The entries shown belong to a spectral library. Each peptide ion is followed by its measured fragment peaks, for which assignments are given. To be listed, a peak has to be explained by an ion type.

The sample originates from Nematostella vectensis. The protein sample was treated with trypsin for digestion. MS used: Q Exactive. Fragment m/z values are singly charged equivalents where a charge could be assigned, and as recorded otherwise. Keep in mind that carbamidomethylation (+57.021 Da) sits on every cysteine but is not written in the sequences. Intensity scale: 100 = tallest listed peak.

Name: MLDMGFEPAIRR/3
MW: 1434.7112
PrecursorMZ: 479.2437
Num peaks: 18
102.055 4 imm. E
104.053 32 imm. M
120.081 19 imm. F
175.119 19 y1
177.102 9 internal GF-CO
201.123 10 internal LD-CO
205.097 5 internal GF
217.137 52 a2
229.118 7 internal LD
245.132 8 b2
304.094 5 internal DMG
360.157 7 b3
595.366 8 y5-NH3
612.395 36 y5
945.525 33 y8
1076.567 86 y9
1191.592 100 y10
1304.678 43 y11
Match confidence: almost certain, 99%

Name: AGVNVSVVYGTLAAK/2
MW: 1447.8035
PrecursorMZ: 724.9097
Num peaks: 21
129.102 19 y1-H2O
130.086 18 y1-NH3
136.076 13 imm. Y
147.113 17 y1
157.097 12 internal GV
186.124 18 internal VN-CO
214.118 29 internal VN
218.150 9 y2
228.134 12 b3
271.140 12 internal GVN
289.187 16 y3
325.150 9 b4-NH3
342.177 30 b4
413.250 13 a5
424.219 11 b5-NH3
441.245 21 b5
560.338 17 y6
822.472 41 y8
921.541 25 y9
1008.571 100 y10
1107.640 14 y11
Match confidence: almost certain, 99%